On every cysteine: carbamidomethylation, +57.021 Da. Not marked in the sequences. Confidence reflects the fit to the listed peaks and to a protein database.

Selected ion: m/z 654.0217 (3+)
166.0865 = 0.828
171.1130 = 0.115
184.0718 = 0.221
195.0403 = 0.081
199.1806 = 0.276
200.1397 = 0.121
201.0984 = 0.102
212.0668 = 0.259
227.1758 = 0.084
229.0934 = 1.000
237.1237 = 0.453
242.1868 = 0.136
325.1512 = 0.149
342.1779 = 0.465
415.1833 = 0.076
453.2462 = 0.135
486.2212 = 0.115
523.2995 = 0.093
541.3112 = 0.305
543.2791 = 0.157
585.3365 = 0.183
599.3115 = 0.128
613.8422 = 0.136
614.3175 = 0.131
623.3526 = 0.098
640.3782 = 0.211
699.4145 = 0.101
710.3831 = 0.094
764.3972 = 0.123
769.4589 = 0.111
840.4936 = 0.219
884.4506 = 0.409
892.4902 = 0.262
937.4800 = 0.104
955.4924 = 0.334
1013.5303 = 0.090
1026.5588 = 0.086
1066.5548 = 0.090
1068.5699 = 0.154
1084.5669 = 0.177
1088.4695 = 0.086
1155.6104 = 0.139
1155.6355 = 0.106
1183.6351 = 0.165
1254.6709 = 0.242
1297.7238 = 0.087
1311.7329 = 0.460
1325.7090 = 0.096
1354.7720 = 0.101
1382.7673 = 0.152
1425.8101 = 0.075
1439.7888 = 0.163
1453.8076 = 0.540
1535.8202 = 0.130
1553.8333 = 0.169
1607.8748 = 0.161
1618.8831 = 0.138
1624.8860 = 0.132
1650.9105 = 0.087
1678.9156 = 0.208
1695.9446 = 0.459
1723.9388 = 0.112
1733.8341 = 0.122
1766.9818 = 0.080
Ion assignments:
y1 +F	166.0865
y2 +A	237.1237
y7	764.3972
y8 +K	892.4902
y13^2	710.3831
y15 +KA	1618.8831
b2 +NN	229.0934
b3 +L	342.1779
b5 +KA	541.3112
b6 +V	640.3782
b8 +ED	884.4506
b9 +A	955.4924
b10 +I	1068.5699
b13 +KDK	1439.7888
b14 +N	1553.8333
b16 +VA	1723.9388
b2-NH3	212.0668
b3-NH3	325.1512
b4-NH3	453.2462
b5-H2O	523.2995
b6-NH3	623.3526
b9-H2O	937.4800
b14-H2O	1535.8202
a2	201.0984
a16	1695.9446
int(AV)	171.1130
int(KA)	200.1397
int(LK)	242.1868
int(AVED)	415.1833
Peptide: NNLKAVEDAIKDKNVAAF
Assignment confidence: 0.99
Modified residues: none
Molecular formula: C86H142N24O28
Theoretical neutral mass: 1959.0425 Da
Error: +0.4 ppm
Explained intensity: 57%
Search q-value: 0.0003
Order not shown by the fragments: K4-A5, E7-D8, D12-K13, V15-A16

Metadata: This sample is of Caenorhabditis elegans origin. Experimental condition: strain: syp-4::ha(ie29); gfp::cosa-1(meIs8); genotype: HA-tagged SYP-4, GFP-tagged COSA-1; material: meiotic nuclei from germline; time: young adult (48 hours after L1); medium: peptone-enriched nematode growth medium with E. coli OP50; treatment: bait: anti-HA antibody (SYP-4::HA); extract: anti-HA immunoprecipitation, in-gel digestion. Proteolysis: chymotrypsin.